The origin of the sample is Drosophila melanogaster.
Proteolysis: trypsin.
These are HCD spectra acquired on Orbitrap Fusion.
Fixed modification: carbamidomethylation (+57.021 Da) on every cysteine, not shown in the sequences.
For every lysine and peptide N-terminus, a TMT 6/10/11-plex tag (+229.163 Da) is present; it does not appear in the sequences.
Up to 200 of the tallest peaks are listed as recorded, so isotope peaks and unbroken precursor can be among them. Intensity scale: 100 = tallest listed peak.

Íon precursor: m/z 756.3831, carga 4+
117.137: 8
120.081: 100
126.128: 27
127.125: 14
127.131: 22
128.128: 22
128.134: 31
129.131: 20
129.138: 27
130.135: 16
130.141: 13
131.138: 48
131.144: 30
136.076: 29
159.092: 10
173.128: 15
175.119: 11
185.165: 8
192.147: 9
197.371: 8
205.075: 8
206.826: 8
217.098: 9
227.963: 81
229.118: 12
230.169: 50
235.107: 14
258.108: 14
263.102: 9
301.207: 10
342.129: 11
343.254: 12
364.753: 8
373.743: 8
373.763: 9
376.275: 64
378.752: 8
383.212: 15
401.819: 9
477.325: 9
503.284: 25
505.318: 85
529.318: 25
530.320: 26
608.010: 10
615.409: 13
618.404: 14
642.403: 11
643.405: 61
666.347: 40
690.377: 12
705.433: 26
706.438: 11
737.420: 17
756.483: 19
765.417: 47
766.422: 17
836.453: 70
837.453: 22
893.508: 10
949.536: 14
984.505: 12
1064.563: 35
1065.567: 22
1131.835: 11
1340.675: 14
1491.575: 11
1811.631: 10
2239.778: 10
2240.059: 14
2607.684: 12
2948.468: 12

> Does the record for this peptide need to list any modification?
Yes: oxidation on M12.

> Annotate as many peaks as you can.
376.275 (y1 +K), 505.318 (y2 +E), 618.404 (y3 +L), 705.433 (y4 +S), 893.508 (y6 +ST), 343.254 (b1 +L), 503.284 (b2 +C), 666.347 (b3 +Y), 765.417 (b4 +V), 836.453 (b5 +A), 949.536 (b6 +L), 1064.563 (b7 +D), 1340.675 (b9 +FE), 737.420 (a4), 229.118 (int. LD), 235.107 (int. DF-28), 258.108 (int. EQ), 263.102 (int. DF), 120.081 (F immonium), 136.076 (Y immonium), 230.169 (intact tag), 126.128 (tag reporter), 127.125 (tag reporter), 127.131 (tag reporter), 128.128 (tag reporter), 128.134 (tag reporter), 129.131 (tag reporter), 129.138 (tag reporter), 130.135 (tag reporter), 130.141 (tag reporter), 131.138 (tag reporter), 131.144 (tag reporter), 706.438 (y4 13C), 766.422 (b4 13C), 837.453 (b5 13C), 1065.567 (b7 13C)

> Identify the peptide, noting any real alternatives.
LCYVALDFEQEM(+15.99)ATAAASTSLEK - 99%

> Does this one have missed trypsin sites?
Count: 0.

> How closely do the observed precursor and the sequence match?
The calculated m/z is 756.3843, so the error is -1.6 ppm.

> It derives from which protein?
Actin-87E (Act87E, P10981), residues 217 to 239 (other genes whose proteins hold it: 5).